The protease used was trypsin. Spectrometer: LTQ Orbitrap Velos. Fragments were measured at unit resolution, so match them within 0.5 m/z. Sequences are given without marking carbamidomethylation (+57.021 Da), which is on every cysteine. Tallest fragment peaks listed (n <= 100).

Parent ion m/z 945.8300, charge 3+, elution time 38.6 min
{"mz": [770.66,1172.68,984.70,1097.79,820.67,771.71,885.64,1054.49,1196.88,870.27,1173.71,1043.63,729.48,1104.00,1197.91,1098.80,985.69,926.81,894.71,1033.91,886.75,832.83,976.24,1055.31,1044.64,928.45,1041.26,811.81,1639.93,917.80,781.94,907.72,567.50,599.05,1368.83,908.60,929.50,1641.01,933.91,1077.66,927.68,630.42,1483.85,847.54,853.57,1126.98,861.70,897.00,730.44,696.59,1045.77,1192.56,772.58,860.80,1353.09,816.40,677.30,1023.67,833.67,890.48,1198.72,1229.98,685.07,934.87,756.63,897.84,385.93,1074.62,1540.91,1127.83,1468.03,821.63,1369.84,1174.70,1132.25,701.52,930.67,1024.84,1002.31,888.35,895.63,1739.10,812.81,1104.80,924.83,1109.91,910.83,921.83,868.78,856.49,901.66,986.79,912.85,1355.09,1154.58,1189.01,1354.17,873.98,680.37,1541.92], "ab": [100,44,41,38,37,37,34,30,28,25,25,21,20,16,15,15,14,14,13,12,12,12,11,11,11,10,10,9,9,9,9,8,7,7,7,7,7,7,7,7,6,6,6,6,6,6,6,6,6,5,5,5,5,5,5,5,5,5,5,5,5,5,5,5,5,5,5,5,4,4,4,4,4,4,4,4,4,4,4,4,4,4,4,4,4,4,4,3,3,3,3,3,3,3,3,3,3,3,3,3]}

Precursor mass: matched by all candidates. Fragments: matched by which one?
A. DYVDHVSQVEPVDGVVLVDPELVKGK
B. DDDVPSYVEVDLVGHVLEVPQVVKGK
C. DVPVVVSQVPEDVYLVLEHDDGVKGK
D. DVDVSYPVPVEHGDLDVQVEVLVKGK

(A)

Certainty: firm
Assigned peaks:
630.42,b5
729.48,b6
730.44,b6 13C
770.66,y7
771.71,y7 13C
781.94,y22³⁺
811.81,b15-H2O²⁺
816.40,b7
820.67,b15²⁺
832.83,y16²⁺
870.27,b16²⁺
885.64,y8
886.75,y8 13C
917.80,b17-H2O²⁺
926.81,b17²⁺
976.24,b18²⁺
984.70,y9
985.69,y9 13C
1033.91,b19²⁺
1043.63,b9
1044.64,b9 13C
1054.49,y20²⁺
1097.79,y10
1098.80,y10 13C
1104.00,y21²⁺
1172.68,b10
1173.71,b10 13C
1196.88,y11
1197.91,y11 13C
1229.98,y23²⁺
1353.09,y13
1354.17,y13 13C
1368.83,b12
1369.84,b12 13C
1468.03,y14
1483.85,b13
1540.91,b14
1541.92,b14 13C
1639.93,b15
1641.01,b15 13C
1739.10,b16